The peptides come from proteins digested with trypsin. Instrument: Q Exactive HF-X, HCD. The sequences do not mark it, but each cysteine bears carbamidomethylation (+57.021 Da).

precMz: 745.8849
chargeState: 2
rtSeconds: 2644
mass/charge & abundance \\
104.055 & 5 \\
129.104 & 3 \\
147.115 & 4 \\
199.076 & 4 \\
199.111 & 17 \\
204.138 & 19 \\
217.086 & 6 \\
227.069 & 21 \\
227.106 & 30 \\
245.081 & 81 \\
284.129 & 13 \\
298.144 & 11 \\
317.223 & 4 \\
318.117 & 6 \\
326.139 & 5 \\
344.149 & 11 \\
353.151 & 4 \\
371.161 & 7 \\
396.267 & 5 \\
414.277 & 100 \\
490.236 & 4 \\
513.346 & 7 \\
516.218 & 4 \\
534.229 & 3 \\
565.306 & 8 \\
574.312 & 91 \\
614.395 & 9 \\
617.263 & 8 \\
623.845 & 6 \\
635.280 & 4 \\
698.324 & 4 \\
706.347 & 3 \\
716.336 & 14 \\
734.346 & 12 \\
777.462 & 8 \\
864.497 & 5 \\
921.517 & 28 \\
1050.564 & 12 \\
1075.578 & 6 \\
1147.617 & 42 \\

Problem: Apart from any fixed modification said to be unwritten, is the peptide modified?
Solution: No, nothing to report.

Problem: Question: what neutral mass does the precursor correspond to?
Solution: 1489.755 Da, the result of (m/z minus 1.00728) times 2.

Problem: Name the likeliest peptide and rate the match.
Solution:
1. EDVPEGSYTVPLGK: confident

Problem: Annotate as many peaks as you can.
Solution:
147.115: y(1)
204.138: y(2)
317.223: y(3)
414.277: y(4)
513.346: y(5)
614.395: y(6)
777.462: y(7)
864.497: y(8)
921.517: y(9)
1050.564: y(10)
1147.617: y(11)
574.312: y(11)²⁺
623.845: y(12)²⁺
245.081: b(2)
344.149: b(3)
129.104: y(1)-H2O
396.267: y(4)-H2O
565.306: y(11)-H2O²⁺
227.069: b(2)-H2O
326.139: b(3)-H2O
217.086: a(2)
199.111: PE-CO internal
227.106: PE internal
284.129: PEG internal
371.161: PEGS internal
534.229: PEGSY internal
635.280: PEGSYT internal

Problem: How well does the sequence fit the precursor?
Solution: From the calculated m/z, 745.8723, an error of +16.9 ppm follows.